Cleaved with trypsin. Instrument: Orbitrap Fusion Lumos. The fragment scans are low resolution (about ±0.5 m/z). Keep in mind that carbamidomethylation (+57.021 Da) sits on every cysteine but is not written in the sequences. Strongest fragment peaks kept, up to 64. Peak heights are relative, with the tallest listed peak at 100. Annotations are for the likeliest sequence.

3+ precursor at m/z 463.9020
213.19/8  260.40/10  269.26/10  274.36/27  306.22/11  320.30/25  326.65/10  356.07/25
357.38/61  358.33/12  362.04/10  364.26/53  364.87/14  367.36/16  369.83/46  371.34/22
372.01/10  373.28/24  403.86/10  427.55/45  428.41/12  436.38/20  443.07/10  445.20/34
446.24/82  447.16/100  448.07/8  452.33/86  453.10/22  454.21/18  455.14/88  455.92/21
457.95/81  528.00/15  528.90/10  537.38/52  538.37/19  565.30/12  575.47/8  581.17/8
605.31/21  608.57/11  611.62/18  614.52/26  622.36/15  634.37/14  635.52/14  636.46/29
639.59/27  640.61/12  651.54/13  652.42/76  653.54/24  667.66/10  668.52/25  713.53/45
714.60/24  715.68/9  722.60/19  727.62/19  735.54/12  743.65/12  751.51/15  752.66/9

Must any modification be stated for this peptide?
None.

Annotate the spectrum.
436.38 y3 +NFR | 537.38 y4 +T | 652.42 y5 +D | 326.65 y5^2+ | 751.51 y6 +V | 565.30 y9^2+ +HLQ | 320.30 b5^2+ | 369.83 b6^2+ +V | 427.55 b7^2+ +D | 608.57 b10^2+ +TNF | 457.95 precursor-H2O^3+ | 538.37 y4 13C | 653.54 y5 13C | 752.66 y6 13C

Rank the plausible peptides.
1. YPHLQVDTNFR - 98%